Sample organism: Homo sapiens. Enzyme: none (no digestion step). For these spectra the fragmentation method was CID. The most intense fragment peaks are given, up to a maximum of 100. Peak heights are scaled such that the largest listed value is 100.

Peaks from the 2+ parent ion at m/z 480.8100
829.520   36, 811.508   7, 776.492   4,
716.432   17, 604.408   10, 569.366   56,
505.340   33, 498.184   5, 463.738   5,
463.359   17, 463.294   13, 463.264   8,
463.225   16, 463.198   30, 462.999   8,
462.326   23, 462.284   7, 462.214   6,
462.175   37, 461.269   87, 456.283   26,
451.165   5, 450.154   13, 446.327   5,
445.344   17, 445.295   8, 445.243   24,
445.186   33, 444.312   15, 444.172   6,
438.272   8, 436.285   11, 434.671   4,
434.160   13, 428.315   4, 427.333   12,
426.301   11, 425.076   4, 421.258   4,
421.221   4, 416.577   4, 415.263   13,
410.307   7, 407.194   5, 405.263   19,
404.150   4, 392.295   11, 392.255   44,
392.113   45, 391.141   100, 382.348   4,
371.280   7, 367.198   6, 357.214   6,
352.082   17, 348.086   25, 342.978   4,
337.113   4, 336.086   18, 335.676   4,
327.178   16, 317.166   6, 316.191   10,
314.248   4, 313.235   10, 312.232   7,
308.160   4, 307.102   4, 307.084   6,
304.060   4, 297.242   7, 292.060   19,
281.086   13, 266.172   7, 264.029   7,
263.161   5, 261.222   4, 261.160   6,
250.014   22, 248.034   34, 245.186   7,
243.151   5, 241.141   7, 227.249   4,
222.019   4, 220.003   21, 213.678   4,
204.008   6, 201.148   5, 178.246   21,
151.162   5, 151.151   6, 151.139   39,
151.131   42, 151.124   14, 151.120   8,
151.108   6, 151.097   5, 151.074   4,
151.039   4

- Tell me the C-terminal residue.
  Leucine or isoleucine, i.e. L/I.

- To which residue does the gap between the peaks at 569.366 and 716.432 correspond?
  The interval measures 147.066 and matches phenylalanine (F), residue mass 147.068.

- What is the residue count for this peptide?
  Number of residues: 9.

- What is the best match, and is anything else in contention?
  ALATVLFLI
Est. probability: 0.90

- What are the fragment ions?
  245.19 [y(2)], 357.21 [b(4)], 392.26 [y(3)], 438.27 [b(5)-H2O], 456.28 [b(5)], 505.34 [y(4)], 569.37 [b(6)], 604.41 [y(5)], 716.43 [b(7)], 776.49 [y(7)], 811.51 [b(8)-H2O], 829.52 [b(8)]

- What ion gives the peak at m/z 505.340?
  The signal at m/z 505.340 is annotated y(4): the last 4 residues (LFLI), charge 1+.

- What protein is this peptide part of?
  Transmembrane protein 230 (TMEM230, Q96A57), residues 47 to 55.

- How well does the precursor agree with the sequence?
  Calc. m/z 480.8101, error -0.1 ppm.

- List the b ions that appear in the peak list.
  b4, b5, b6, b7 and b8.